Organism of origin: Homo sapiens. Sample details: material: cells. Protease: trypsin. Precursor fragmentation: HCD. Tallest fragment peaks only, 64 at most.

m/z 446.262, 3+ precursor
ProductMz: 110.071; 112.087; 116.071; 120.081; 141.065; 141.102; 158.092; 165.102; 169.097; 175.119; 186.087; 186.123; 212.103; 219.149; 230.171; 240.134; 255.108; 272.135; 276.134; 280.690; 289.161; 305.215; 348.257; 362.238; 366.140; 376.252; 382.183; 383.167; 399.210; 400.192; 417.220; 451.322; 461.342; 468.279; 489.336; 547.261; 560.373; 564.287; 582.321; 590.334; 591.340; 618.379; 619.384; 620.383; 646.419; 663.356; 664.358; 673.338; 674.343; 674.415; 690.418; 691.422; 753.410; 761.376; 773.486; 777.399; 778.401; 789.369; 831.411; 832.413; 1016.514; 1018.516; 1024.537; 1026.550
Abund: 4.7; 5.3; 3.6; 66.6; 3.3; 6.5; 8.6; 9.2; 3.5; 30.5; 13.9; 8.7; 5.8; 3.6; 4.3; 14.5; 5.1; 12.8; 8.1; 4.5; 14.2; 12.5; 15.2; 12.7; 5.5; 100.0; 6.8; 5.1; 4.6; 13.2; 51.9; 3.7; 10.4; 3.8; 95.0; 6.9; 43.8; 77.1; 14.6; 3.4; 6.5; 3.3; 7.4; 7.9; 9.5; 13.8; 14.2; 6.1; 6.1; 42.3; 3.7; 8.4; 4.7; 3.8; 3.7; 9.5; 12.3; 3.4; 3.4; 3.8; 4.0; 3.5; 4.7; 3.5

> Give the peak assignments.
112.09,immonium R-NH3
120.08,immonium F
158.09,y1-NH3
175.12,y1
186.09,internal AN
272.14,y2-NH3
276.13,internal FQ
289.16,y2
305.22,intact tag
348.26,a1
376.25,b1
399.21,y3-H2O
400.19,y3-NH3
417.22,y3
461.34,a2
489.34,b2
547.26,y4-NH3
560.37,b3
564.29,y4
646.42,a4
663.36,y5
674.42,b4
773.49,b5
777.40,y6
831.41,y7-NH3

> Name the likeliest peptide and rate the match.
1. [TMTpro]-AIANVFQNR	0.99

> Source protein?
Protein furry homolog-like (FRYL, O94915), residues 1191 to 1199.

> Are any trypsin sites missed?
None were missed.